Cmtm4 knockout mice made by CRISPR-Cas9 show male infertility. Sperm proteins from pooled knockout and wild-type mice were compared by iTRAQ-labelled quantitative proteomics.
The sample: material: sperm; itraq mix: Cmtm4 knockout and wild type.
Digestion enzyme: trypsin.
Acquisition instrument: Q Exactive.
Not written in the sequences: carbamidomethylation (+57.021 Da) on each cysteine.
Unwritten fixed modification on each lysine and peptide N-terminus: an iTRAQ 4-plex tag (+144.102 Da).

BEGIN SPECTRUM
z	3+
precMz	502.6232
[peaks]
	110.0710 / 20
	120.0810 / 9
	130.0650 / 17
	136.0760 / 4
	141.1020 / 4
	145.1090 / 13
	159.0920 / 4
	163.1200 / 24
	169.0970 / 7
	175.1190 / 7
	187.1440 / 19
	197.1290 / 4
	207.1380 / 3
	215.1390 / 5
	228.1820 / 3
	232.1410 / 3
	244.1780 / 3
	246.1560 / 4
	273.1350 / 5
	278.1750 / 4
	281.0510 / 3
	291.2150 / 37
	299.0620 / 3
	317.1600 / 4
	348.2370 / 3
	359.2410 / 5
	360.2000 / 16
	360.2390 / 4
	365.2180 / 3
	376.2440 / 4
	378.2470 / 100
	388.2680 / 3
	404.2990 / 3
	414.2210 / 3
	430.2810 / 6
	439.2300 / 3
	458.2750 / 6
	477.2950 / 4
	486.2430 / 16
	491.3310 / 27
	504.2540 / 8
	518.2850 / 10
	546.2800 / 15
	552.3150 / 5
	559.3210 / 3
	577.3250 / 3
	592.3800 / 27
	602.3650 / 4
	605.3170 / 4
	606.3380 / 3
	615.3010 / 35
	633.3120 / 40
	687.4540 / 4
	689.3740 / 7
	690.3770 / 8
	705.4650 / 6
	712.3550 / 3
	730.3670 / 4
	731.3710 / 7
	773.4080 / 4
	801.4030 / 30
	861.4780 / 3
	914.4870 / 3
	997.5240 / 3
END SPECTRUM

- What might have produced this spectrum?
  - SQWSPALTISK [very high]

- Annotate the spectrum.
  - y2, 378.2470
- b4, 633.3120
- y1, 291.2150
- b4-H2O, 615.3010
- b6, 801.4030
- y4, 592.3800
- y3, 491.3310
- internal-LT-CO, 187.1440
- b2, 360.2000
- b3, 546.2800
- intact tag, 145.1090
- a3, 518.2850
- internal-PA, 169.0970
- y5, 705.4650
- internal-LT, 215.1390
- internal-PA-CO, 141.1020
- immonium W, 159.0920
- a6, 773.4080
- y2-H2O, 360.2390
- a4, 605.3170
- b5, 730.3670
- internal-LT-H2O, 197.1290
- y5-H2O, 687.4540
- b8-H2O, 997.5240
- b1, 232.1410
- b5-H2O, 712.3550
- b7, 914.4870

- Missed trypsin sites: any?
  Count: 0.

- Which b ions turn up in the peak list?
  b1, b2, b3, b4, b5, b6 and b7.

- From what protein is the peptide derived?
  Ubiquitin-conjugating enzyme E2 D2 (Ube2d2, P62838), residues 91 to 101; the same sequence is also encoded elsewhere (other genes: 2).

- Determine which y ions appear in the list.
  y1, y2, y3, y4 and y5.